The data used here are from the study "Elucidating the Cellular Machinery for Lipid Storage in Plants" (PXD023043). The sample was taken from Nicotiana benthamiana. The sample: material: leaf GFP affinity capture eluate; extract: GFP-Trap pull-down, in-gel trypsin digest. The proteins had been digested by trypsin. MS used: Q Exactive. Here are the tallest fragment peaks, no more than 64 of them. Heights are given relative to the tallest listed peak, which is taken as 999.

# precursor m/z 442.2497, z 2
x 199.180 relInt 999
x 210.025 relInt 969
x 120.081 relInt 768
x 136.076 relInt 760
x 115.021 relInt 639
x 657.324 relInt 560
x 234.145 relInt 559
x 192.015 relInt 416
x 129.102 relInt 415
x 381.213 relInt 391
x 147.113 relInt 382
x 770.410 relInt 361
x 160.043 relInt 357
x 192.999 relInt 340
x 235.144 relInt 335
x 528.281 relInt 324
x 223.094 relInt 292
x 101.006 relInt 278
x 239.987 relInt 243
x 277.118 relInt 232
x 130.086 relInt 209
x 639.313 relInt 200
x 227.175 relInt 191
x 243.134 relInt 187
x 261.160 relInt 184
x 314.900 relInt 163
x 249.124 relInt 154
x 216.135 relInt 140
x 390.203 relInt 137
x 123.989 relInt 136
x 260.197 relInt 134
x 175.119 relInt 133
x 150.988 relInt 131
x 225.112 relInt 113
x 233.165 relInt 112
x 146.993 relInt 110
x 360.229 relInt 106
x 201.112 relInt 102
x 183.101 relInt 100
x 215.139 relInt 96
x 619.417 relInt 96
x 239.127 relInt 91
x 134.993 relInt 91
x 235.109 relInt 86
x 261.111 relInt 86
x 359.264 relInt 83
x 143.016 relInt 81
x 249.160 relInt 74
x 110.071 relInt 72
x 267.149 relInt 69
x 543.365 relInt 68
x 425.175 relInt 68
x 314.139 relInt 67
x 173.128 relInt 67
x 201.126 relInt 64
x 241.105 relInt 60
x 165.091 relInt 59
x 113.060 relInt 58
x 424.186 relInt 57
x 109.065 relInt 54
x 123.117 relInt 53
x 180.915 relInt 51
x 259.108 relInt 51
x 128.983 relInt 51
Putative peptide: LLEFFSK 98%
Molecular formula: C44H66N8O11
Calculated mass: 882.4851 Da
Precursor mass error: -0.3 ppm
Share of listed intensity explained: 40%
Bond coverage: 6 of 6
Measured neutral mass: 882.485 Da
Stretches of unproven order: none
Annotated peaks:
  120.081 imm. F
  129.102 y1-H2O
  130.086 y1-NH3
  147.113 y1
  199.180 a2
  216.135 y2-H2O
  227.175 b2
  234.145 y2
  381.213 y3
  390.203 LEF internal
  424.186 EFF internal
  528.281 y4
  639.313 y5-H2O
  657.324 y5
  770.410 y6